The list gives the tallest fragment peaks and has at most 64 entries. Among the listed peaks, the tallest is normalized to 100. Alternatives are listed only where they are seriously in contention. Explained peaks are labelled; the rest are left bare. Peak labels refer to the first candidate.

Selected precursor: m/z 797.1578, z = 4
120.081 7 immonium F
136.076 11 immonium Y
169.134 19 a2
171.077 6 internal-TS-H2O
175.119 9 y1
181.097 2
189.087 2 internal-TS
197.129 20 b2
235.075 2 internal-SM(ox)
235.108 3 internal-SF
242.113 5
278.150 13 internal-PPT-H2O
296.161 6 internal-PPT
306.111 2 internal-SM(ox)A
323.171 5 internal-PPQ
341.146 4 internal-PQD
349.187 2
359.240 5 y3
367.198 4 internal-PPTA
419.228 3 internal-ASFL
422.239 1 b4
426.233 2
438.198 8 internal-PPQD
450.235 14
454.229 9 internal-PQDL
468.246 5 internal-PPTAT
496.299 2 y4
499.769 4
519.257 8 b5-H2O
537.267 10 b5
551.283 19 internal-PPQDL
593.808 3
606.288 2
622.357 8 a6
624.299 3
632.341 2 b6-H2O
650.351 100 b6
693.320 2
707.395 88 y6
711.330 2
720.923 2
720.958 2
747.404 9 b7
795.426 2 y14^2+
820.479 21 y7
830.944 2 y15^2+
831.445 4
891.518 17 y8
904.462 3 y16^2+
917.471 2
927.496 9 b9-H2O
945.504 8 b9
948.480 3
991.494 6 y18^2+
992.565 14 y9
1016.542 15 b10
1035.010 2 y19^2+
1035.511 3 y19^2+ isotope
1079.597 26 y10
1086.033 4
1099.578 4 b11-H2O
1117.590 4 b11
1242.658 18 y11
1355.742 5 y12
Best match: VPPQDLPPTATSSSM(ox)ASFLYSTALPNHAIR (0.98)
Molecular formula: C141H221N37O45S
Monoisotopic mass: 3184.5863 Da
Precursor mass error: +5.0 ppm
Share of listed intensity explained: 91%
Protein: General transcription factor II-I repeat domain-containing protein 1 (GTF2IRD1, Q9UHL9)
Position in protein: 239-268
Measured neutral mass: 3184.602 Da

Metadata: Biological source: Homo sapiens. Conditions of this sample: strain: U2OS; material: cells; method: Q Exactive HF; fraction: F5. Proteins were digested with trypsin. Ions fragmented via HCD.